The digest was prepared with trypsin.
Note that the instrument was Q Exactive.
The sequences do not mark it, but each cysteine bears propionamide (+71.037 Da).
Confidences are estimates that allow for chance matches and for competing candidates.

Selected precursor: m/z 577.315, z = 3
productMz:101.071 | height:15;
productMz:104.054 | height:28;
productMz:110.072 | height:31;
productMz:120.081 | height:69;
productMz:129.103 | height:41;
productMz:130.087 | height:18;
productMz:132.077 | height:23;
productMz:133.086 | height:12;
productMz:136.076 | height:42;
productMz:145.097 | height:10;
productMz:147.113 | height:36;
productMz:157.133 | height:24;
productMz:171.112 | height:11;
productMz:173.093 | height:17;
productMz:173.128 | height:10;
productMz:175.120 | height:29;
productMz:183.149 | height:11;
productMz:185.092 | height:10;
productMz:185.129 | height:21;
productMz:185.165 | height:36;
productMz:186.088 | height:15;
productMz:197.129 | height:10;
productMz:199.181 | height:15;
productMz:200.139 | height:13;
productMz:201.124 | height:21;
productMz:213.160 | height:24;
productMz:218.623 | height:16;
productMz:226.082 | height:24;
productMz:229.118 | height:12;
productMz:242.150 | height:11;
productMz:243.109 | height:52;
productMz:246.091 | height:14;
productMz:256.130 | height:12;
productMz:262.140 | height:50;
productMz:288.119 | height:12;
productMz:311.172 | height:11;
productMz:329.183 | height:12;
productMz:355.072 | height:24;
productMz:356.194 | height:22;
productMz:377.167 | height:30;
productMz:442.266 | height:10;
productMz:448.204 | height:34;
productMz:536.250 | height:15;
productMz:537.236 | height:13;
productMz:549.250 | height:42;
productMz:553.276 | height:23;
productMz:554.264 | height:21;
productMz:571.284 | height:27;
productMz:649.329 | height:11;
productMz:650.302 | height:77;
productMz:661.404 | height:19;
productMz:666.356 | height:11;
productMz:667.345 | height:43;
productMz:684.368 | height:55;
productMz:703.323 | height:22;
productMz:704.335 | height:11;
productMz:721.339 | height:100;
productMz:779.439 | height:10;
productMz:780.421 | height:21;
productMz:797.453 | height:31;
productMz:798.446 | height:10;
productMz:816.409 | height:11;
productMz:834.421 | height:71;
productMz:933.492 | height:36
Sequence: NQLGSAIIVLATTADDK
How sure: 99%
PTMs: none
Molecular formula: C74H128N20O27
Matched intensity: 67%
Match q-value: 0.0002
Precursor neutral mass: 1728.923 Da
Residues whose order the peaks leave open: N1-Q2, G4-A6
Ion assignments:
y1 147.11
y2 262.14
y3 377.17
y4 448.20
y5 549.25
y6 650.30
y7 721.34
y8 834.42
y9 933.49
b2 243.11
b3 356.19
b6 571.28
b7 684.37
b8 797.45
y1-18 129.10
y1-17 130.09
y7-18 703.32
y8-18 816.41
b2-17 226.08
b6-18 553.28
b7-18 666.36
b7-17 667.35
b8-18 779.44
b8-17 780.42
internal AT-28 145.10
internal AI-28 157.13
internal LG 171.11
internal AT 173.09
internal AI 185.13
internal IV-28 185.17
internal IV 213.16
internal QL 242.15
internal TAD 288.12
internal LGSA 329.18
imm(Q) 101.07